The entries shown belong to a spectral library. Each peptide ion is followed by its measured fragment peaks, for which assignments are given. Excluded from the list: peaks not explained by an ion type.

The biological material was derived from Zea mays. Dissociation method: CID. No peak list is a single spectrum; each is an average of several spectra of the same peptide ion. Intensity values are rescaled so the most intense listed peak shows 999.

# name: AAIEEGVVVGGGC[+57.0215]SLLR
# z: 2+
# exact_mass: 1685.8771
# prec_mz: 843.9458
m/e, rel. int., ion
372.170, 75, internal IEE
385.202, 123, b4
514.242, 155, b5
543.266, 59, a6
571.263, 241, b6
642.335, 242, a7
652.324, 84, b7-H2O
670.329, 509, b7
705.359, 102, y6
741.397, 64, a8
762.378, 287, y7
769.398, 563, b8
819.399, 999, y8
868.461, 241, b9
918.469, 721, y9
925.485, 75, b10
1017.537, 695, y10
1116.613, 91, y11
1173.623, 122, y12
1302.672, 82, y13
END
ID confidence: very high, 99%

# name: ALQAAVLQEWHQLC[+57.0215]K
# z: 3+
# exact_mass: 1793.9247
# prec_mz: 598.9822
m/e, rel. int., ion
271.135, 164, internal QAA
307.138, 170, y2
313.178, 173, b3
384.215, 133, b4
420.221, 166, y3
455.250, 91, b5
548.276, 212, y4
556.244, 147, y8-NH3++
564.758, 126, y8++
621.301, 648, y9++
670.833, 302, y10++
685.333, 455, y5
706.350, 685, y11++
741.869, 999, y12++
796.891, 216, y13-H2O++
797.388, 612, y13-NH3++
805.899, 768, y13++
871.412, 281, y6
1000.455, 342, y7
1111.485, 144, y8-NH3
1128.510, 204, y8
1241.591, 192, y9
END
ID confidence: very high, 99%

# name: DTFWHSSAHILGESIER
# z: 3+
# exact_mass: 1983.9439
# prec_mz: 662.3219
m/e, rel. int., ion
346.133, 103, b3-H2O
364.144, 70, b3
504.269, 122, y4
535.220, 567, b9++
541.265, 107, y14+++
590.288, 135, y15+++
591.762, 246, b10++
623.970, 107, y16+++
633.309, 139, y5
648.303, 167, b11++
649.829, 225, y12++
656.310, 161, parent-H2O+++
687.280, 116, b5
690.332, 904, y6
718.358, 427, y13++
803.415, 999, y7
811.397, 218, y14++
811.898, 240, y14++ isotope
884.927, 104, y15++
885.432, 125, y15++ isotope
914.368, 113, b8-H2O
916.497, 288, y8
932.378, 227, b8
1069.433, 132, b9
END
ID confidence: very high, 99%

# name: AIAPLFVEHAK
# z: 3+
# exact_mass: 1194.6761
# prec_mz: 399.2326
m/e, rel. int., ion
218.146, 46, y2
239.113, 46, internal EH-CO
249.091, 79, internal EH-H2O
256.161, 21, b3
261.156, 38, internal LF
267.105, 89, internal EH
337.195, 55, y3-H2O
338.140, 56, internal EHA
353.217, 19, b4
355.203, 220, y3
358.207, 143, internal PLF
366.171, 122, internal VEH
376.184, 41, internal FVE
422.233, 45, y7++
429.245, 36, internal APLF
437.207, 67, internal VEHA
457.272, 46, internal PLFV
466.234, 57, y4-H2O
470.758, 170, y8++
484.243, 297, y4
513.239, 123, internal FVEH
583.310, 450, y5
586.312, 76, internal PLFVE
598.328, 80, parent++
712.362, 88, y6-H2O
723.372, 77, internal PLFVEH
724.364, 43, internal PLFVEH isotope
730.377, 999, y6
825.454, 52, y7-H2O
826.445, 22, y7-H2O isotope
843.461, 600, y7
940.515, 66, y8
END
ID confidence: very high, 99%